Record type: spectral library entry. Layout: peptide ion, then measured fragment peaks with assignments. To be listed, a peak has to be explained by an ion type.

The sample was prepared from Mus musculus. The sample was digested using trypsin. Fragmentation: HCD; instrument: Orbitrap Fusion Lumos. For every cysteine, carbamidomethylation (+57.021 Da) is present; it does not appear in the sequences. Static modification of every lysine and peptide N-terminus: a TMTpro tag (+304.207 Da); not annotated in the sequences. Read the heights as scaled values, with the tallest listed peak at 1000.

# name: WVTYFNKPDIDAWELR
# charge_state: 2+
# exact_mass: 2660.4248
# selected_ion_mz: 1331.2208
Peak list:
674.363 : 1000 <y_5>, 491.295 : 478 <b_1>, 902.475 : 476 <y_7>, 463.300 : 368 <a_1>, 288.203 : 301 <y_2>,
1114.556 : 241 <y_9>, 175.119 : 226 <y_1>, 590.364 : 226 <b_2>, 305.215 : 207 <whole tag>, 691.413 : 190 <b_3>,
854.471 : 79 <b_4>, 1547.888 : 77 <b_7>, 773.933 : 69 <y_10++>, 836.459 : 69 <b_4-H2O>, 417.247 : 64 <y_3>,
1001.546 : 61 <b_5>, 603.326 : 59 <y_4>
P(correct): 99%

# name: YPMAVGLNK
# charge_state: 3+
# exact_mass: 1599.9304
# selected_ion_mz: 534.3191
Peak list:
468.278 : 1000 <b_1>, 767.409 : 967 <b_4>, 565.364 : 831 <y_2>, 696.372 : 670 <b_3>, 451.320 : 425 <y_1>,
735.470 : 328 <y_4>, 923.500 : 296 <b_6>, 305.215 : 273 <whole tag>, 143.118 : 194 <int(AV-CO)>, 548.337 : 131 <y_2-NH3>,
739.415 : 120 <a_4>, 440.284 : 120 <a_1>, 678.448 : 103 <y_3>, 171.113 : 87 <int(AV)>, 668.377 : 85 <a_3>,
866.477 : 81 <b_5>, 718.442 : 64 <y_4-NH3>, 228.135 : 53 <int(LN)>, 283.186 : 35 <y_2++>, 834.540 : 29 <y_5>,
300.138 : 26 <int(PMA)>, 157.097 : 18 <int(VG)>, 547.352 : 18 <y_2-H2O>, 229.100 : 17 <int(PM)>
P(correct): 99%